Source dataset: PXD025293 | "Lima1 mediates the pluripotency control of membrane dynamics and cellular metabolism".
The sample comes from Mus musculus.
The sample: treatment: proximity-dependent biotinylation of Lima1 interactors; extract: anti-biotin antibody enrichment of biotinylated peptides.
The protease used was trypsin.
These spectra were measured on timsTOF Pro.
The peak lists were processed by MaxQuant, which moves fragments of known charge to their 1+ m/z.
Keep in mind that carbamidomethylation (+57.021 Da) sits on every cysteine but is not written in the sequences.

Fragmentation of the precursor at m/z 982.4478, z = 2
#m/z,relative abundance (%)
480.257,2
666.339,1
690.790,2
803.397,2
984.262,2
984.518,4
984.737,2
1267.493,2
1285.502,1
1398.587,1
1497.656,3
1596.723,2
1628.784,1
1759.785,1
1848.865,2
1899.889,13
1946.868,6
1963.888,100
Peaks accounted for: 480.26 y3, 666.34 y4, 803.40 y5, 1628.78 y12, 1848.87 y14, 1963.89 precursor
Plausible peptides: {"N[Deamidated]GYSM[Oxidation]NHQVIHWFWK": 0.85}
Modified residues: deamidation on N1 and oxidation on M5 | Calculated mass: 1962.8835 Da | Matched intensity: 74% | Bonds covered: 5 of 14 | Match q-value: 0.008 | Species: Mus musculus | Observed mass: 1962.881 Da